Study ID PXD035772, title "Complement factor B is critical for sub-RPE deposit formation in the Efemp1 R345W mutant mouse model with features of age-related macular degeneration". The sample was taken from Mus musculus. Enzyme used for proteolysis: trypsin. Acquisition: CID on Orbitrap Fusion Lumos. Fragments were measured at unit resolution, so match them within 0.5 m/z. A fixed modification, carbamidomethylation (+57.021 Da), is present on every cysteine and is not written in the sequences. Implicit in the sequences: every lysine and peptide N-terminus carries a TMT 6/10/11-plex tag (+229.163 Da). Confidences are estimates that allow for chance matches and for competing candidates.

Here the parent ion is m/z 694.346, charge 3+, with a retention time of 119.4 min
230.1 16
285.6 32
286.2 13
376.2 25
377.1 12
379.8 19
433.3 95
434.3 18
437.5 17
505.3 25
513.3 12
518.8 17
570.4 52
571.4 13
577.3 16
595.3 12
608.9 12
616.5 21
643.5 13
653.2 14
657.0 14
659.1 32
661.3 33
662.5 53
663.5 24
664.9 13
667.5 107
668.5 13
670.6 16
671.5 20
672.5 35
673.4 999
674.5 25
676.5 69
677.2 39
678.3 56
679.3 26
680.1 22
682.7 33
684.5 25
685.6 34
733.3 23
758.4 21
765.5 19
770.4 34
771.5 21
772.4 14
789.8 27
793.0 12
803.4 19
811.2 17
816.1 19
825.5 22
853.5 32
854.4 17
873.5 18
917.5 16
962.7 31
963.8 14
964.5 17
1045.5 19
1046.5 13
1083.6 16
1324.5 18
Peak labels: 285.6 is y3++ | 376.2 is y1 | 433.3 is y2 | 434.3 is y2 iso1 | 570.4 is y3 | 571.4 is y3 iso1 | 662.5 is b8++ | 671.5 is y4 | 758.4 is y5 | 770.4 is b4 | 771.5 is b4 iso1
Ranking:
1. M(+15.99)VYMFQYDSTHGK - 80%
2. MVYM(+15.99)FQYDSTHGK - 5%
These differ only in where the modification sits.
Measured neutral mass: 2080.016 Da